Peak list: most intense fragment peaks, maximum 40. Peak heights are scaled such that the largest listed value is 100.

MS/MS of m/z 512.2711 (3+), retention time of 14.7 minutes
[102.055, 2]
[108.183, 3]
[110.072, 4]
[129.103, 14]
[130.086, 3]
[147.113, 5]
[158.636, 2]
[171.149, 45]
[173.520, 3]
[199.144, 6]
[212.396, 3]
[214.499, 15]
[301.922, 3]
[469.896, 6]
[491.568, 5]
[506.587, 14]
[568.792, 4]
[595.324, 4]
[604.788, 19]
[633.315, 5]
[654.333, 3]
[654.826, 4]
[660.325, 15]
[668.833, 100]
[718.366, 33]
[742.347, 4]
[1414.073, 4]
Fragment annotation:
| m/z | ion |
|---|---|
| 147.113 | y1 |
| 595.324 | y4 |
| 568.792 | y8^2 |
| 633.315 | y9^2 |
| 668.833 | y10^2 |
| 718.366 | y11^2 |
| 199.144 | b2 |
| 129.103 | y1-H2O |
| 130.086 | y1-NH3 |
| 660.325 | y10-NH3^2 |
| 171.149 | a2 |
| 102.055 | Imm-E |
Assignment: VVAERQQEYREK
Match confidence: very strong, 99%
Modifications: none; Calculated mass: 1533.7900 Da; Error: +1.0 ppm; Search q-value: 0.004; From protein: Dystonin (Dst, Q91ZU6); Position in protein: 3563-3574; Neutral mass: 1533.791 Da; Residues the ladder does not order: R5-E8, Y9-E11

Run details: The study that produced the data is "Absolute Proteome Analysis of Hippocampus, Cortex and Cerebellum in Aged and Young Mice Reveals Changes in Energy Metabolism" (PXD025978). This one is from Mus musculus. The digestion used trypsin. These are HCD spectra acquired on Q Exactive HF.